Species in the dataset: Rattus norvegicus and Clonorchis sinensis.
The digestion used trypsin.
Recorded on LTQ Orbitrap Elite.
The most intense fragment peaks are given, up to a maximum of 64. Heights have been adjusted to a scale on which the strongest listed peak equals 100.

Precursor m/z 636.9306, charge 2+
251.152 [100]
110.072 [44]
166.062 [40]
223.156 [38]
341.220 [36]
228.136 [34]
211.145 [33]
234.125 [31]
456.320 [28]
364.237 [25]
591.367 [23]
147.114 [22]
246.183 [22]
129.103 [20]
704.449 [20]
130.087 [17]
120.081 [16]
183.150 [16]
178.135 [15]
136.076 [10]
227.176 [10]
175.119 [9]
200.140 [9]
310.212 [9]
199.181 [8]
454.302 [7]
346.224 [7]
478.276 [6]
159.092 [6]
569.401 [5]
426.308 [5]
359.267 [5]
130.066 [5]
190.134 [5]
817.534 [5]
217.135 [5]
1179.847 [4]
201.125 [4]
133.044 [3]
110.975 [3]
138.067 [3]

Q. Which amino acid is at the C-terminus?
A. It is lysine (K).

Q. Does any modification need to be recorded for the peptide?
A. Modifications to report: none.

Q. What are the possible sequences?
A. LHILNILPLVK (99%)

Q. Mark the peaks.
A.
147.114,y1
246.183,y2
359.267,y3
456.320,y4
569.401,y5
251.152,b2
364.237,b3
591.367,b5
704.449,b6
817.534,b7
129.103,y1-H2O
130.087,y1-NH3
346.224,b3-H2O
223.156,a2
183.150,int. LP-CO
199.181,int. IL-CO
200.140,int. LN-CO
211.145,int. LP
227.176,int. IL
228.136,int. LN
310.212,int. PLV
341.220,int. ILN
454.302,int. ILNI
110.072,imm(H)

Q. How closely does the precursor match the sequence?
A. Expected m/z 636.9237; deviation +10.8 ppm.

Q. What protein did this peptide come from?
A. Myoferlin (CSKR_201251, A0A8T1MNR8, Clonorchis sinensis), residues 1735 to 1745; number of other genes with the same peptide: 1.

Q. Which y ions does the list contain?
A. y1, y2, y3, y4 and y5.

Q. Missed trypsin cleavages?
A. Missed cleavages: none.